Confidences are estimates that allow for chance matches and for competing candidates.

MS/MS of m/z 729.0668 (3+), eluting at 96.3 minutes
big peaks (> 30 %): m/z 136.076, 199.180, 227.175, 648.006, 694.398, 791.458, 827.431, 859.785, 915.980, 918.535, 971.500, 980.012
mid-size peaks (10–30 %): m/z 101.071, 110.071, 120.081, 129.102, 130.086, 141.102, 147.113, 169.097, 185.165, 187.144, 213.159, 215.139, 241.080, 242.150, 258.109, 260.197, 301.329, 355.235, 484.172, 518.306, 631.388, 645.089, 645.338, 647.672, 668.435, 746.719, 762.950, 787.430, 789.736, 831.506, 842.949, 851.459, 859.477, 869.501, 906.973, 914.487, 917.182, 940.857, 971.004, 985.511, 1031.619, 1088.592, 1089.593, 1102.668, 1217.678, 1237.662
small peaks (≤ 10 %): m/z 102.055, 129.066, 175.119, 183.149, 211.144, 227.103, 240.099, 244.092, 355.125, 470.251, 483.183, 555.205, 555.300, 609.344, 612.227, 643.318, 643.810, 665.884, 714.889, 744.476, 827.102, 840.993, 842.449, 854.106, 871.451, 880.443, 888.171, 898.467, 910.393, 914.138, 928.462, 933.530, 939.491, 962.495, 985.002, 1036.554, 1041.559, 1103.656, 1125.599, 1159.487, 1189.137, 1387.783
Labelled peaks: 147.11 (y1); 518.31 (y4); 631.39 (y5); 744.48 (y6); 831.51 (y7); 918.54 (y8); 1031.62 (y9); 1102.67 (y10); 1217.68 (y11); 609.34 (y11 2+); 665.88 (y12 2+); 1387.78 (y13); 694.40 (y13 2+); 787.43 (y15 2+); 851.46 (y16 2+); 915.98 (y17 2+); 980.01 (y18 2+); 1036.55 (y19 2+); 227.18 (b2); 355.24 (b3); 129.10 (y1-H2O); 130.09 (y1-NH3); 842.45 (y16-H2O 2+); 842.95 (y16-NH3 2+); 906.97 (y17-H2O 2+); 971.00 (y18-H2O 2+); 971.50 (y18-NH3 2+); 199.18 (a2); 242.15 (AGL internal); 244.09 (DAG internal); 101.07 (imm(Q)); 102.06 (imm(E))
Peptide: IIQEQDAGLDALSSIISRQK, very strong, 99%
PTMs: none | Mass error: +1.6 ppm | Protein: Syntaxin-8 (Stx8, O88983) | Location: 147-166 | Neutral mass: 2184.179 Da

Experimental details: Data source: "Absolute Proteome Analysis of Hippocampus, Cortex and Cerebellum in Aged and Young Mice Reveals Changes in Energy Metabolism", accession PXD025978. Source species: Mus musculus. Proteolytic enzyme: trypsin. Setup: Q Exactive HF, HCD.